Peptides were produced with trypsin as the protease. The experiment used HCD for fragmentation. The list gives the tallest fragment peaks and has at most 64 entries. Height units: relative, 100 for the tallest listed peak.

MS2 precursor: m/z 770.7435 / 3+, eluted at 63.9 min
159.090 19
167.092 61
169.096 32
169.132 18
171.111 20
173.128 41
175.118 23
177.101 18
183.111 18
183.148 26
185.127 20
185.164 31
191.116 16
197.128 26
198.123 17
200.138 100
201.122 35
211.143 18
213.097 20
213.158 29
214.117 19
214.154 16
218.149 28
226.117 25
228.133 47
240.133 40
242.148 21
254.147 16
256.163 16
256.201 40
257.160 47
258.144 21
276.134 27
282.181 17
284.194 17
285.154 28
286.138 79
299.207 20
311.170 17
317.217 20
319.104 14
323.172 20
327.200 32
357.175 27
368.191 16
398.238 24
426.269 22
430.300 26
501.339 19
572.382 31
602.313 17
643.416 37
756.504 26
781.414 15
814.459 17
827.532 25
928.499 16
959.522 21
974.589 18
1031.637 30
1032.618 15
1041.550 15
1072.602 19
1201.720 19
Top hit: (+57.02)-LDAGSFGTM(+15.99)GVGLGFAIAAALVAK
How sure: 90%
PTMs: carbamidomethylation on the N-terminus and oxidation on M9
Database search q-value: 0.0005
Order not fixed by the main ion series: G4-V11, G12-L13, A23-K24
Peak annotations: 171.111 (b1), 200.138 (y2-H2O), 201.122 (y2-NH3), 214.117 (int(GVG)), 218.149 (y2), 228.133 (int(GLG)), 256.163 (int(AIA)), 258.144 (a2), 276.134 (int(GFA)), 284.194 (int(ALV)), 286.138 (b2), 299.207 (y3-H2O), 317.217 (y3), 327.200 (int(GVGL)), 357.175 (b3), 430.300 (y4), 501.339 (y5), 572.382 (y6), 643.416 (y7), 756.504 (y8), 827.532 (y9), 974.589 (y10), 1031.637 (y11), 1201.720 (y13)